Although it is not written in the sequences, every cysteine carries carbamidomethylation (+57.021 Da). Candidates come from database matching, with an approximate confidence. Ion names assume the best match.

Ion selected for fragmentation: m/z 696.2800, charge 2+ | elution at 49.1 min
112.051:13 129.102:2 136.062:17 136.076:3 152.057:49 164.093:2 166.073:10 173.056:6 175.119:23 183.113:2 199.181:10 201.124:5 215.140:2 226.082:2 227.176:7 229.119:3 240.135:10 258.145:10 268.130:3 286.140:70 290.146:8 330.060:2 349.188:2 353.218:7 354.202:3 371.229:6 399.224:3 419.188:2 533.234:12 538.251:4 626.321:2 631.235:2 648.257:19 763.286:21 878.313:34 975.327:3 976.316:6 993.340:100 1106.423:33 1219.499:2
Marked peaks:
- y8, 993.340
- b3, 286.140
- y7, 878.313
- y9, 1106.423
- y1, 175.119
- y6, 763.286
- y5, 648.257
- y4, 533.234
- a3, 258.145
- internal LL-CO, 199.181
- y2, 290.146
- internal LL, 227.176
- a4, 371.229
- b2, 173.056
- y8-NH3, 976.316
- internal DL-CO, 201.124
- b3-H2O, 268.130
- b4, 399.224
- y8-H2O, 975.327
- internal DL, 229.119
- y3, 419.188
- y10, 1219.499
- y5-NH3, 631.235
Sequence: GDLLDDDDNEDR
Posterior probability: 99%
Next best: none in contention
Molecular formula: C53H82N16O28
Matched intensity: 74%
Bond coverage: 10 of 11
Residues the ladder does not order: G1-D2

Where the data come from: Organism: Homo sapiens. Ions fragmented via HCD.